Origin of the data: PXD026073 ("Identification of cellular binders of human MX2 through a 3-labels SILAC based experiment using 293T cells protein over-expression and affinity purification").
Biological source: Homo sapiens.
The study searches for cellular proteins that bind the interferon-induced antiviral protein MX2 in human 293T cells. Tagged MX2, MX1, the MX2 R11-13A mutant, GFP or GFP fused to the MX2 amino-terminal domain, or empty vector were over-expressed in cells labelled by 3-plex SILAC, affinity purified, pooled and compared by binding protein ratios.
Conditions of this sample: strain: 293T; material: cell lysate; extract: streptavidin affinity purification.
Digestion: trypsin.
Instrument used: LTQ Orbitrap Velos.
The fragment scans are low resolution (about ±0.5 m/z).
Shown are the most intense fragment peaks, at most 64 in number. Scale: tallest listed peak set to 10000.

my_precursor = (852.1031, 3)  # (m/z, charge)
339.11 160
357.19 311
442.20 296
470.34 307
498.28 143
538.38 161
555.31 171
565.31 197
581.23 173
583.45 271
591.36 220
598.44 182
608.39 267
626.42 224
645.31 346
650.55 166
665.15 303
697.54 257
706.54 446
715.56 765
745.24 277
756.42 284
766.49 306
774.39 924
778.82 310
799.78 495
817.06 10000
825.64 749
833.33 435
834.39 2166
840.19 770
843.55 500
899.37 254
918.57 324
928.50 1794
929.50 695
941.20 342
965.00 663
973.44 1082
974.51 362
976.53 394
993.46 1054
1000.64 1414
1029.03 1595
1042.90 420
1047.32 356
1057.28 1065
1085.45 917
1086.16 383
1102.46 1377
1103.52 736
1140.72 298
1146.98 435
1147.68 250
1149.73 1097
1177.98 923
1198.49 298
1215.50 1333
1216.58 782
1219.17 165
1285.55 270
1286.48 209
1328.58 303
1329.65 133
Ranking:
- AQNAIAGE(cam)GMGISHELITLEISSR (45%)
- AQNAIAGEGM(cam)GISHELITLEISSR (10%)
- AQNAIAGEGMGISH(cam)ELITLEISSR (10%)
Peak assignments for the first candidate:
339.11 160 [n/a]
357.19 311 [n/a]
442.20 296 [n/a]
470.34 307 [n/a]
498.28 143 [b5]
538.38 161 [n/a]
555.31 171 [n/a]
565.31 197 [n/a]
581.23 173 [n/a]
583.45 271 [n/a]
591.36 220 [y5]
598.44 182 [n/a]
608.39 267 [b7-H2O]
626.42 224 [b7]
645.31 346 [n/a]
650.55 166 [n/a]
665.15 303 [n/a]
697.54 257 [n/a]
706.54 446 [n/a]
715.56 765 [n/a]
745.24 277 [n/a]
756.42 284 [n/a]
766.49 306 [n/a]
774.39 924 [n/a]
778.82 310 [n/a]
799.78 495 [n/a]
817.06 10000 [n/a]
825.64 749 [n/a]
833.33 435 [n/a]
834.39 2166 [y15-H2O²⁺]
840.19 770 [n/a]
843.55 500 [y15²⁺]
899.37 254 [n/a]
918.57 324 [y8]
928.50 1794 [n/a]
929.50 695 [n/a]
941.20 342 [n/a]
965.00 663 [y17²⁺]
973.44 1082 [b19-H2O²⁺]
974.51 362 [n/a]
976.53 394 [n/a]
993.46 1054 [y18²⁺]
1000.64 1414 [b10]
1029.03 1595 [y19²⁺]
1042.90 420 [n/a]
1047.32 356 [b20²⁺]
1057.28 1065 [b11]
1085.45 917 [y20²⁺]
1086.16 383 [n/a]
1102.46 1377 [n/a]
1103.52 736 [n/a]
1140.72 298 [n/a]
1146.98 435 [b22²⁺]
1147.68 250 [n/a]
1149.73 1097 [n/a]
1177.98 923 [y22²⁺]
1198.49 298 [n/a]
1215.50 1333 [n/a]
1216.58 782 [n/a]
1219.17 165 [n/a]
1285.55 270 [n/a]
1286.48 209 [n/a]
1328.58 303 [n/a]
1329.65 133 [n/a]